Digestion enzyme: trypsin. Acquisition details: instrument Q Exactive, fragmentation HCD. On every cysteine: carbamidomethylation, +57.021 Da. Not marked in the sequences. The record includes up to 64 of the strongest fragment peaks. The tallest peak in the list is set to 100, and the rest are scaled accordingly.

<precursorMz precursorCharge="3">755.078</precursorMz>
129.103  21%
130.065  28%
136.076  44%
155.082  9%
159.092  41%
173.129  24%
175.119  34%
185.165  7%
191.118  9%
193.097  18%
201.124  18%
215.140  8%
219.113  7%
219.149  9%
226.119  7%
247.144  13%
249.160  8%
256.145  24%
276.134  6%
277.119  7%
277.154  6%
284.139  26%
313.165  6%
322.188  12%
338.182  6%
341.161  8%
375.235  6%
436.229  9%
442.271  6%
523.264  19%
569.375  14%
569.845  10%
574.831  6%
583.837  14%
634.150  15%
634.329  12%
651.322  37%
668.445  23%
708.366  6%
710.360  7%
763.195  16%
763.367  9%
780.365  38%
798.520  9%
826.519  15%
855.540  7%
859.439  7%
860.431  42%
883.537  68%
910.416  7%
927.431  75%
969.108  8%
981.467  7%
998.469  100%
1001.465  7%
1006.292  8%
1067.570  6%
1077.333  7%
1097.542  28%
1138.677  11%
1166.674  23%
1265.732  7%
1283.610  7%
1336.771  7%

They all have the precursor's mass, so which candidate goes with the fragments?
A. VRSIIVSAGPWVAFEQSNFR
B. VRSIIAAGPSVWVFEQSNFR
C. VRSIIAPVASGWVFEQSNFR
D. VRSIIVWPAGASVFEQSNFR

Choice A, VRSIIVSAGPWVAFEQSNFR. Per candidate, the matched b and y ions number 19 for A, 9 for B, 9 for C and 10 for D.

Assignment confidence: 99%
Fragment ions: y1 (175.119), y2 (322.188), y3 (436.229), y4 (523.264), y5 (651.322), y6 (780.365), y7 (927.431), y8 (998.469), y9 (1097.542), y10 (1283.610), b5 (569.375), b6 (668.445), b8 (826.519), b9 (883.537), b9²⁺ (442.271), b11 (1166.674), b11²⁺ (583.837), b12 (1265.732), b13 (1336.771), y7-NH3 (910.416), b11-H2O²⁺ (574.831), a8 (798.520), a9 (855.540), a11 (1138.677), internal-GP (155.082), internal-SI-CO (173.129), internal-AF-CO (191.118), internal-SI (201.124), internal-AF (219.113), internal-AGP (226.119), internal-PW-CO (256.145), internal-FE (277.119), internal-PW (284.139), internal-GPW (341.161), imm. W (159.092)